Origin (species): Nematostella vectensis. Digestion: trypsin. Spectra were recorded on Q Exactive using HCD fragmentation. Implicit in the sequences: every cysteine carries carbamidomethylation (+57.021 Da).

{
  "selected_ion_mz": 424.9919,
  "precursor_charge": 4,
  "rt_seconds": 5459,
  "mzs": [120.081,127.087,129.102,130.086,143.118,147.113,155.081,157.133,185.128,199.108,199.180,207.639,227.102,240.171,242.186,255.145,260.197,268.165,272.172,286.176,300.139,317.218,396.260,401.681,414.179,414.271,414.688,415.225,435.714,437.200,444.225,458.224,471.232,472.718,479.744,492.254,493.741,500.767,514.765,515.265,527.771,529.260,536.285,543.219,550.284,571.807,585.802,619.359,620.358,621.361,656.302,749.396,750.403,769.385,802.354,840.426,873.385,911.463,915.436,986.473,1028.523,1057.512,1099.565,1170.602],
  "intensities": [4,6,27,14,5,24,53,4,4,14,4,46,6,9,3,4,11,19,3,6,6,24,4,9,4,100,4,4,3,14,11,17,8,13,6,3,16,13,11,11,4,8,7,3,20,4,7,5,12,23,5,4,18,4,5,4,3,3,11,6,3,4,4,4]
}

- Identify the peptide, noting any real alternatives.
  MKEFHELIAAIPGIK (99%)

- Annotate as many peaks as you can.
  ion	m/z
immonium F	120.081
internal-PG-28	127.087
y1-18	129.102
y1-17	130.086
y1	147.113
internal-PG	155.081
internal-IA-28	157.133
internal-IA	185.128
y4(2+)	207.639
y2-18	242.186
y2	260.197
internal-IPG	268.165
y3	317.218
y4-18	396.260
b6(2+)	401.681
internal-EFH	414.179
y4	414.271
b7(2+)	458.224
b8(2+)	514.765
b8(2+) isotope	515.265
internal-EFHE	543.219
b9(2+)	550.284
b10(2+)	585.802
b6	802.354
b7	915.436
b8	1028.523
b9	1099.565
b10	1170.602